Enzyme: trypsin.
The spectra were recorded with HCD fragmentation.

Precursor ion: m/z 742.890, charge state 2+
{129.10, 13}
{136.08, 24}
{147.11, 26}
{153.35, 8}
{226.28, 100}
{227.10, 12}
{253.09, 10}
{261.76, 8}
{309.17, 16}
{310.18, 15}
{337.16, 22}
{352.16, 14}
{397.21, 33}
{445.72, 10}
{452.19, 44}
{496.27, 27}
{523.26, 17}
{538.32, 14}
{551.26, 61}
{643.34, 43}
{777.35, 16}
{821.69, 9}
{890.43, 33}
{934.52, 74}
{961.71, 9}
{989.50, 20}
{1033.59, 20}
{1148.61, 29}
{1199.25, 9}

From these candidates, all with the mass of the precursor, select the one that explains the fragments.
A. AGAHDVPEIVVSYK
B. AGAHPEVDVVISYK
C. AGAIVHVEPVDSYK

A: AGAHDVPEIVVSYK. The b and y ions that match come to 15 for A, 7 for B and 4 for C.

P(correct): 0.99
Annotated peaks: 129.10 (y(1)-H2O), 136.08 (imm(Y)), 147.11 (y(1)), 227.10 (internal-PE), 253.09 (internal-HD), 309.17 (a(4)), 310.18 (y(2)), 337.16 (b(4)), 352.16 (internal-HDV), 397.21 (y(3)), 445.72 (b(9)^2), 452.19 (b(5)), 496.27 (y(4)), 523.26 (a(6)), 538.32 (internal-PEIVV), 551.26 (b(6)), 643.34 (y(11)^2), 777.35 (b(8)), 890.43 (b(9)), 934.52 (y(8)), 989.50 (b(10)), 1033.59 (y(9)), 1148.61 (y(10))